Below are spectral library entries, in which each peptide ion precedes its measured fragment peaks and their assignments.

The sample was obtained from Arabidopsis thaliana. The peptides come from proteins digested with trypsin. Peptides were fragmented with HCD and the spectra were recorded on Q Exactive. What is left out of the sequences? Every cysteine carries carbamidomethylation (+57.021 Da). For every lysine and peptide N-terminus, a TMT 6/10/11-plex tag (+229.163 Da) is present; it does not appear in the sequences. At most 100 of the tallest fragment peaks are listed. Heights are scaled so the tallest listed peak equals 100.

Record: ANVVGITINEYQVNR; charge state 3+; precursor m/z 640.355
670.406  100 <b5>
514.316  82 <b3>
613.385  46 <b4>
415.248  42 <b2>
923.437  42 <y7 M+1>
922.435  38 <y7>
679.348  29 <y5>
486.322  29 <a3>
187.143  28 <int. IT-CO>
248.180  26
175.118  25 <y1>
230.169  23 <intact tag>
783.491  21 <b6>
136.075  18 <imm Y>
866.527  18 <b7-H2O>
254.149  16
143.117  16 <int. GI-CO>
809.397  15
516.287  14 <y4>
808.388  14 <y6>
1036.521  13
884.535  13 <b7>
244.091  13 <int. NE>
215.139  13 <int. IT>
1137.565  13
292.129  11 <int. YQ>
388.228  11 <y3>
289.161  10 <y2>
226.704  10
755.496  10 <a6>
906.406  9 <y7-NH3 M+1>
442.773  9
272.165  9
905.412  9 <y7-NH3>
1136.566  8 <y9>
301.206  8 <b1>
1035.526  8 <y8>
120.080  8
226.736  8
110.071  8
407.156  7 <int. NEY>
540.301  6
377.238  6
840.515  6
642.396  6
934.415  6
499.265  6 <y4-NH3>
933.404  6
1307.678  6
272.134  6 <y2-NH3>
376.275  6
171.113  6 <int. GI>
791.396  5
228.135  5 <int. IN>
307.198  5
608.890  5
112.087  5 <imm R-NH3>
255.109  5
1120.548  5
1124.644  5
529.835  4
907.426  4
790.387  4 <y6-H2O>
226.082  4 <int. NE-H2O>
585.391  4 <a4>
158.092  4 <y1-NH3>
216.098  4 <int. NE-CO>
1125.631  4
1123.639  4
433.766  4
1127.654  4
197.128  3 <int. IT-H2O>
1033.588  3
882.970  3
1018.489  3 <y8-NH3>
387.260  3
247.107  3
183.113  3
476.314  3
335.710  3
498.280  3 <y4-H2O>
922.659  3
214.117  3 <int. NV>
586.404  3 <a4 M+1>
567.346  3
818.370  3
329.184  3 <int. TIN>
200.139  3 <int. IN-CO>
513.330  3
670.555  3
116.071  3
465.803  3
166.086  3
169.133  3
421.661  3
734.386  3
181.097  3
1119.530  3 <y9-NH3>
792.384  2
390.127  2
Match confidence: 99%

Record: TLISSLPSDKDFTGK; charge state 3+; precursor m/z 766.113
230.169  100 <intact tag>
248.180  45
226.735  28
376.272  25 <y1>
444.301  23 <b2>
226.702  19
110.071  19
577.358  18 <y6 2+>
727.409  17 <y9 2+ M+1>
136.075  17
726.911  16 <y9 2+>
1070.103  16
1373.773  15
1375.771  14
808.466  14 <b11 2+>
329.237  13
1372.791  13
731.445  13 <b5>
733.948  13
120.080  12 <imm F>
713.432  12 <b5-H2O>
1376.791  12
682.417  12
331.217  11 <b1>
927.533  11
557.383  11 <b3>
244.129  10
760.447  10 <precursor-NH3 3+>
681.412  10 <y4>
960.505  10
628.384  10
198.123  10
433.296  9 <y2>
175.119  9
605.367  9
1201.666  9
740.488  8
844.537  8 <b6>
176.159  8
959.503  8
534.343  8 <y3>
604.365  8
796.435  8 <y5>
301.243  7
738.414  7
644.412  7 <b4>
870.483  7 <y12 2+>
1012.547  7
175.156  6
641.337  6
448.309  6
447.311  6
478.315  6
1143.647  6 <b9>
173.149  6
848.483  6
751.779  6
1301.728  6
812.453  6
1297.684  6
1452.823  6 <y9>
188.160  6
674.369  5
1069.609  5
761.938  5
1355.748  5 <y8>
757.444  5
718.439  5
813.468  5
748.396  5
927.021  5 <y13 2+>
630.333  5
578.369  5
983.538  5 <y14 2+>
997.568  5
212.100  4
215.137  4
574.357  4
449.235  4
726.422  4
159.743  4
734.461  4
519.355  4
516.293  4
115.036  4
577.459  4
634.860  4 <y7 2+>
187.072  4
228.673  4
258.235  4
Match confidence: 99%

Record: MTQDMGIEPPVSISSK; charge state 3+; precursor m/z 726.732
893.407  100 <b6>
522.318  88 <y8 2+>
550.340  85 <y3>
230.170  77 <intact tag>
750.458  72 <y5>
705.342  64 <b4>
226.732  58
376.275  54 <y1>
1135.537  51 <b8>
169.134  41 <int. PV-CO>
1006.498  41 <b7>
935.509  36
931.467  34
946.580  31 <y7>
248.180  30
663.438  27 <y4>
463.310  26 <y2>
120.081  26
226.700  25
836.382  20 <b5>
1043.647  19 <y8>
1044.624  19
473.329  19
136.076  18
175.119  18
133.043  17
978.504  17 <a7>
381.216  16 <int. PPVS>
837.398  16 <b5 M+1>
600.388  16
361.213  15 <b1>
195.113  15 <int. PP>
284.160  14 <int. PVS>
981.493  14
294.183  12 <int. PPV>
529.325  11
849.535  11 <y6>
363.203  11
197.129  11 <int. PV>
816.447  11
183.149  11
1107.555  11 <a8>
630.362  11
110.071  11
266.152  11 <int. PVS-H2O>
266.186  10
1022.525  10
887.472  10
475.344  9
958.524  9
934.492  9
732.447  9 <y5-H2O>
1058.565  9
143.118  9
701.439  9
473.796  8 <y7 2+>
477.325  8
838.459  8
494.299  8 <int. PPVSI>
343.255  7
737.438  7
301.117  7
613.358  7
198.592  7
173.130  7
662.357  7
512.777  7
350.433  6
462.255  6 <b2>
980.502  6
705.877  6
269.079  6
176.162  6
591.340  6
728.412  6 <y12-H2O 2+>
590.354  6
Match confidence: 99%

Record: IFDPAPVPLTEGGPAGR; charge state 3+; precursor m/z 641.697
605.360  100 <b3>
954.518  78 <y10>
230.174  75 <intact tag>
773.450  75 <b5>
226.725  64
120.083  61 <imm F>
175.122  60 <y1>
848.487  59
343.261  46 <b1>
744.373  45 <y8>
1125.633  42
435.280  41
528.342  39
183.153  37
700.437  36
514.279  32 <y6>
1128.642  30
376.284  29
415.254  28
456.344  28
699.438  28
169.136  27
248.185  24
136.078  23
490.331  22 <b2>
315.266  21 <a1>
940.503  19
211.149  19
857.468  18 <y9>
619.412  17
643.329  16 <y7>
469.277  16
1026.607  15
969.584  14 <b7>
440.770  14
702.425  12 <b4>
941.546  12
1124.629  12
745.480  12
676.426  11
1053.580  11 <y11>
1097.636  11
1054.602  11
995.559  10
1109.628  10
577.365  10 <a3>
703.414  10
158.095  10 <y1-NH3>
1108.617  9
181.100  9
271.181  9
457.356  9
636.436  9
956.534  9
116.072  8
432.254  8
477.769  8 <y10 2+>
155.085  8
221.101  7
468.774  7
1151.645  7
747.472  7
936.507  7 <y10-H2O>
110.074  7
426.777  7
431.766  7
614.422  7
1129.630  6
173.153  6
351.712  6
1260.457  6
312.198  6 <int. PLT>
500.354  6
175.158  6
215.144  6
112.089  6 <imm R-NH3>
344.216  6
400.239  6 <y4>
393.152  6
424.746  5
444.591  5
159.096  5
238.124  5
360.687  5
350.489  5
115.419  4
Match confidence: 99%

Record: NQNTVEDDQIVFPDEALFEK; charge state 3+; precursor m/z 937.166
786.445  100 <b5>
1177.652  80 <y8>
652.398  75 <y3>
1273.609  69 <b9>
376.282  57 <y1>
687.374  57 <b4>
915.490  52 <b6>
505.328  46 <y2>
1145.549  45 <b8>
230.174  38 <intact tag>
765.486  36 <y4>
413.174  29 <int. PDEA>
1324.720  26 <y9>
120.083  24 <imm F>
342.137  24 <int. PDE>
836.524  24 <y5>
213.091  24 <int. PD>
384.720  22
1030.520  22 <b7>
586.326  21 <b3>
344.187  20
359.125  19 <int. DDQ>
335.186  18
231.065  16 <int. DD>
393.726  16
965.569  16 <y6>
360.112  15 <int. EDD>
1386.693  15 <b10>
669.366  14 <b4-H2O>
693.850  13
1080.598  13 <y7>
244.097  12 <int. DQ>
472.281  11 <b2>
342.097  11 <int. EDD-H2O>
1485.769  11 <b11>
758.455  10 <a5>
1423.803  10 <y10>
768.434  10 <b5-H2O>
498.266  10
488.170  10 <int. EDDQ>
226.729  10
458.250  10
526.261  10 <int. PDEAL>
716.427  10
470.159  9
377.138  9
1245.615  9 <a9>
245.079  8 <int. ED>
110.073  8
1424.781  8
1486.754  7 <b11 M+1>
564.271  7
659.378  7 <a4>
589.332  7 <y8 2+>
371.218  7
341.113  7
227.069  6 <int. ED-H2O>
344.694  6
573.273  6
185.095  6 <int. PD-CO>
133.063  6
248.184  6
316.120  6 <int. DEA>
248.093  6
1162.578  6
645.339  6
560.239  6
963.030  6
673.328  5 <int. PDEALF>
1128.527  5 <b8-NH3>
370.721  5
1256.590  5 <b9-NH3>
136.079  5
229.123  5 <int. VE>
449.736  5
889.504  4
507.251  4
487.317  4 <y2-H2O>
719.464  4
219.153  4
628.306  4
1127.536  4 <b8-H2O>
947.562  4 <y6-H2O>
1032.540  4
452.149  4
662.865  4 <y9 2+>
887.487  4 <a6>
459.181  4 <int. VEDD>
217.138  4
643.351  4
330.191  4
785.438  4
637.307  4
203.070  3 <int. DD-CO>
489.195  3
572.784  3
434.138  3
532.251  3
742.425  3
1358.708  3 <a10>
Match confidence: 99%